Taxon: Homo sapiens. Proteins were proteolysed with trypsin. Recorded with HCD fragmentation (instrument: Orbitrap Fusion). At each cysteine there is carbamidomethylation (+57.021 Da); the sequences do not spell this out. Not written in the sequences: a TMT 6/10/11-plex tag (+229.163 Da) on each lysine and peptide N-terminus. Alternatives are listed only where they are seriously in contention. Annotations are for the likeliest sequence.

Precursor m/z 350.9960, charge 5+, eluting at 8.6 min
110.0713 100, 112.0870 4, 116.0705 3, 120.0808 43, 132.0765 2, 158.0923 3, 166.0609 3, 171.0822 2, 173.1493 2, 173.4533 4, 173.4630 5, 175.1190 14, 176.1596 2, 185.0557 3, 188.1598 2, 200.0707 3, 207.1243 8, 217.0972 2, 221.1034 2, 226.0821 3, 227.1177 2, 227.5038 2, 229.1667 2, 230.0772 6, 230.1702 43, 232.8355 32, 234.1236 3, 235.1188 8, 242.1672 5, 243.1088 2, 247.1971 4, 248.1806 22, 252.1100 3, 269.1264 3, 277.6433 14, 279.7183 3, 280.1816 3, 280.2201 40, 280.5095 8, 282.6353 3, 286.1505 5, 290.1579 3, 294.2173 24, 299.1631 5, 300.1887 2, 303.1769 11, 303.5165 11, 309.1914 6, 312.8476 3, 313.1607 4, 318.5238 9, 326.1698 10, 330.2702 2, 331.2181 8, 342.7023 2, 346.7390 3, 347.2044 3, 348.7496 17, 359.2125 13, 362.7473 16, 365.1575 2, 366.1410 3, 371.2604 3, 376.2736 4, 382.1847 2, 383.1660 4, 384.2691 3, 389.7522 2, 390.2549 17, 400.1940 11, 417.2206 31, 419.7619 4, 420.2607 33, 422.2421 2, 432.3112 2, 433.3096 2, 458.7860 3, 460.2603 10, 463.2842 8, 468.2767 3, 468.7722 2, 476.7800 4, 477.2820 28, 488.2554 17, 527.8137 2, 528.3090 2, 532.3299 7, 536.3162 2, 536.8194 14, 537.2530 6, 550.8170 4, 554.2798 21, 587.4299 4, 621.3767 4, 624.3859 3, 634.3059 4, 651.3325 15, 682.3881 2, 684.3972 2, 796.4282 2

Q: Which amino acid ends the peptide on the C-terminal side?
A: Arginine, written R.

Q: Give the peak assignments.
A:
m/z 175.12: y1 +R
m/z 303.18: y2 +Q
m/z 417.22: y3 +N
m/z 554.28: y4 +H
m/z 277.64: y4^2
m/z 651.33: y5 +P
m/z 326.17: y5^2
m/z 587.43: b1 +K
m/z 294.22: b1^2
m/z 362.75: b2^2 +H
m/z 242.17: b2^3
m/z 420.26: b3^2 +D
m/z 280.51: b3^3
m/z 477.28: b4^2 +N
m/z 318.52: b4^3
m/z 550.82: b5^2 +F
m/z 158.09: y1-NH3
m/z 286.15: y2-NH3
m/z 400.19: y3-NH3
m/z 537.25: y4-NH3
m/z 634.31: y5-NH3
m/z 468.28: b4-H2O^2
m/z 468.77: b4-NH3^2
m/z 207.12: int(PH-CO)
m/z 230.08: int(DN)
m/z 235.12: int(PH)
m/z 243.11: int(NQ)
m/z 252.11: int(HN)
m/z 382.18: int(FPH)
m/z 110.07: imm. H
m/z 112.09: imm. R-NH3
m/z 120.08: imm. F
m/z 230.17: whole tag

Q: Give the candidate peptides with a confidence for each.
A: KHDNFPHNQR (99%)

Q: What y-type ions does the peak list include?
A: y1, y2, y3, y4 and y5.